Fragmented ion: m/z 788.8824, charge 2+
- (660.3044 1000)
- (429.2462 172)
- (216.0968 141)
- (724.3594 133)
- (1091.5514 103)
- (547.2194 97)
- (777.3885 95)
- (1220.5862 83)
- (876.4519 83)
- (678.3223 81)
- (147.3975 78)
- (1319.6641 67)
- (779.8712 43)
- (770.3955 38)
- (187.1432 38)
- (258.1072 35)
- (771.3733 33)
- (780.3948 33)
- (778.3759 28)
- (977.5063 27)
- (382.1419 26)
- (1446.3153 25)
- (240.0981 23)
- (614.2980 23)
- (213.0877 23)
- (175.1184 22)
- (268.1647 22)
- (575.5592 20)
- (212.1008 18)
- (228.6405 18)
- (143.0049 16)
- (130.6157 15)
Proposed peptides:
1. QEVENTVVSTWER, 99%
Formula: C67H105N19O25; Theoretical neutral mass: 1575.7529 Da; Mass error: -1.7 ppm; Share of listed intensity explained: 68%; Bond coverage: 8 of 12; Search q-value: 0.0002; Taxon: Trichoplusia ni; Measured neutral mass: 1575.750 Da; Order not fixed by the main ion series: Q1-E2, S9-E12
Labelled peaks:
- (660.3044 1000) <y5-18>
- (429.2462 172) <?>
- (216.0968 141) <int. NT>
- (724.3594 133) <?>
- (1091.5514 103) <y9>
- (547.2194 97) <?>
- (777.3885 95) <y6>
- (1220.5862 83) <y10>
- (876.4519 83) <y7>
- (678.3223 81) <y5>
- (147.3975 78) <?>
- (1319.6641 67) <y11>
- (779.8712 43) <precursor-18(2+)>
- (770.3955 38) <?>
- (187.1432 38) <?>
- (258.1072 35) <b2>
- (771.3733 33) <?>
- (780.3948 33) <?>
- (778.3759 28) <?>
- (977.5063 27) <y8>
- (382.1419 26) <?>
- (1446.3153 25) <?>
- (240.0981 23) <b2-18>
- (614.2980 23) <?>
- (213.0877 23) <?>
- (175.1184 22) <y1>
- (268.1647 22) <?>
- (575.5592 20) <?>
- (212.1008 18) <?>
- (228.6405 18) <?>
- (143.0049 16) <?>
- (130.6157 15) <?>

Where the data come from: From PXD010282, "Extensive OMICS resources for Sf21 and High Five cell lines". Species listed for the study: Spodoptera frugiperda and Trichoplusia ni. Sample details: strain: High Five; material: cells; extract: tryptic peptides, high pH reversed-phase prefractionated; method: MaxQuant Andromeda peak list, HCD FTMS. Proteolysis: trypsin. The software merged each recognised isotope cluster into one peak at charge 1.